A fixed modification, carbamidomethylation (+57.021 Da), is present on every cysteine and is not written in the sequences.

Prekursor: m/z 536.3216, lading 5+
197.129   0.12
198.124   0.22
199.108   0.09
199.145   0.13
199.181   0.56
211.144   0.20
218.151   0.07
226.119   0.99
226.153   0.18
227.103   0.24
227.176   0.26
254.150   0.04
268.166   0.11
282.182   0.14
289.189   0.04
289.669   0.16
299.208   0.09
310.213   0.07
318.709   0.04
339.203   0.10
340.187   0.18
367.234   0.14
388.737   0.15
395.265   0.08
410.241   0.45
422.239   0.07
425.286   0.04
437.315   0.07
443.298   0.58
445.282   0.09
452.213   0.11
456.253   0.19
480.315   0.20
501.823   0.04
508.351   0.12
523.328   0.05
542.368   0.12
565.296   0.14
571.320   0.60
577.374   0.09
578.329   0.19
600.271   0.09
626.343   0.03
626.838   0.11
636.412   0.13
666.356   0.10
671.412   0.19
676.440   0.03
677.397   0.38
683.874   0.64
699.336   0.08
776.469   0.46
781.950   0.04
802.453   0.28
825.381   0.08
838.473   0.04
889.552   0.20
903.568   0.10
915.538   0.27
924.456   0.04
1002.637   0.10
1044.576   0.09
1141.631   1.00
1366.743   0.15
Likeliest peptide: ILPLAQPAVVLPVPQPEIMEVPKAK
Chance of being right: 99%
Mods: none
Monoisotopic mass: 2676.5652 Da
Mass error: +2.4 ppm
Observed mass: 2676.572 Da
Residues the ladder does not order: P3-L4, P7-V9, L11-V13, P14-Q15, P22-K23, A24-K25
Identified fragments:
| m/z | ion |
|---|---|
| 218.151 | y2 |
| 443.298 | y4 |
| 542.368 | y5 |
| 671.412 | y6 |
| 802.453 | y7 |
| 915.538 | y8 |
| 1044.576 | y9 |
| 1141.631 | y10 |
| 571.320 | y10(2+) |
| 1366.743 | y12 |
| 683.874 | y12(2+) |
| 456.253 | y12(3+) |
| 838.473 | y15(2+) |
| 227.176 | b2 |
| 437.315 | b4 |
| 508.351 | b5 |
| 636.412 | b6 |
| 903.568 | b9 |
| 1002.637 | b10 |
| 425.286 | y4-18 |
| 626.343 | y11-18(2+) |
| 626.838 | y11-17(2+) |
| 199.181 | a2 |
| 197.129 | int(PV) |
| 198.124 | int(QP-28) |
| 199.108 | int(PE-28) |
| 199.145 | int(VV) |
| 211.144 | int(LP) |
| 226.119 | int(QP) |
| 227.103 | int(PE) |
| 268.166 | int(PAV) |
| 282.182 | int(PLA) |
| 310.213 | int(VLP) |
| 340.187 | int(PEI) |
| 367.234 | int(PAVV) |
| 395.265 | int(LPLA) |
| 410.241 | int(PLAQ) |
| 422.239 | int(PVPQ) |
| 452.213 | int(PQPE) |
| 565.296 | int(PQPEI) |
| 577.374 | int(PAVVLP) |
| 578.329 | int(PLAQPA) |
| 600.271 | int(PEIME) |
| 699.336 | int(PEIMEV) |

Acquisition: The sample is from Homo sapiens. Recorded for this sample: material: breast milk. Fragmentation method: HCD.